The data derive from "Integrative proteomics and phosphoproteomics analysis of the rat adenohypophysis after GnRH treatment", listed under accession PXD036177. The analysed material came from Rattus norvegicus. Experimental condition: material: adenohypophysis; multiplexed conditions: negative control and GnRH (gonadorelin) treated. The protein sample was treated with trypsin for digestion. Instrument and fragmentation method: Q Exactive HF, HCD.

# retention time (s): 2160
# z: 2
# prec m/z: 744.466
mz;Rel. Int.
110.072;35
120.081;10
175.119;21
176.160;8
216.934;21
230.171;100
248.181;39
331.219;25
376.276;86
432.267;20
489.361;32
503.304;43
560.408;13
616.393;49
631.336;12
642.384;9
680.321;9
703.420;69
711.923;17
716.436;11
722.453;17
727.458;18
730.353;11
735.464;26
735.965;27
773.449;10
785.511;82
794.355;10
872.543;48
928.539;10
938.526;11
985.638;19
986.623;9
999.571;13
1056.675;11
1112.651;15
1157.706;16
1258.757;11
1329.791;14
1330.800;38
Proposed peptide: (tmt)-TTALSPQALK(tmt) (prob. 99%)
PTMs: a TMT 6/10/11-plex tag on the N-terminus and a TMT 6/10/11-plex tag on K10
Molecular formula: C61[13C]8H120N14[15N]2O19
Calculated mass: 1486.9125 Da
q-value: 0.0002
Source protein: Small G protein signaling modulator 2 (Sgsm2, A0A0U1RS33)
Protein positions: 119-128
Protein's organism: Rattus norvegicus
Observed mass: 1486.917 Da
Order not shown by the fragments: P6-Q7
Interpreted peaks:
| m/z | ion |
|---|---|
| 230.171 | tag ion |
| 331.219 | b1+ |
| 376.276 | y1+ |
| 432.267 | b2+ |
| 489.361 | y2+ |
| 503.304 | b3+ |
| 616.393 | b4+ |
| 703.420 | b5+ |
| 735.464 | p-H2O++ |
| 735.965 | p-H2O++ isotope |
| 785.511 | y5+ |
| 872.543 | y6+ |
| 928.539 | b7+ |
| 999.571 | b8+ |
| 1112.651 | b9+ |
| 1157.706 | y9+ |